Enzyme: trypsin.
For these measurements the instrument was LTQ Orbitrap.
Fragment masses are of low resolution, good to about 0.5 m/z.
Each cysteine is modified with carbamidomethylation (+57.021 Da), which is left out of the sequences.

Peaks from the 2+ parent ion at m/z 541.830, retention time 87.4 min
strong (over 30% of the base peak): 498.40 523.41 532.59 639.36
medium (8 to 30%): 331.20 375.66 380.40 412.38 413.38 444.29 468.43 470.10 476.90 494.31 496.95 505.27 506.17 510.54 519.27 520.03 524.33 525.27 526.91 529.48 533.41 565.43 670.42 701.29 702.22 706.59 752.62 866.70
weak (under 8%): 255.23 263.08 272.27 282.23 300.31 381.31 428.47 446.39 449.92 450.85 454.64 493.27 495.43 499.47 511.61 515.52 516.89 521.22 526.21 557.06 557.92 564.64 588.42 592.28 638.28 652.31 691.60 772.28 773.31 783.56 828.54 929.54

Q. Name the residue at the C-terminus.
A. K, lysine.

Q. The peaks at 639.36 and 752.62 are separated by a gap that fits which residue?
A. Difference 113.26, in line with leucine or isoleucine (L/I) (residue mass 113.08).

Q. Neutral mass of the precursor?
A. Take the m/z, subtract 1.00728, multiply what remains by 2, and you get 1081.645 Da.

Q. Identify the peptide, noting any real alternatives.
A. DTNLLILFK[Label:13C(6)] - firm

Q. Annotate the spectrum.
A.
282.23 → y(2)-H2O+
300.31 → y(2)+
331.20 → b(3)+
413.38 → y(3)+
444.29 → b(4)+
532.59 → parent-H2O++
639.36 → y(5)+
670.42 → b(6)+
752.62 → y(6)+
783.56 → b(7)+
866.70 → y(7)+

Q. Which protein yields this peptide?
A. Lupus La protein homolog (Ssb, P32067), residues 177 to 185.

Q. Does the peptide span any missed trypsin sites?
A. None present.

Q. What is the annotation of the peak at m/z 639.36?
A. It is y(5)+ at m/z 639.36: the last 5 residues (LILFK), charge 1+.

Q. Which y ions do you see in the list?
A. y2, y3, y5, y6 and y7.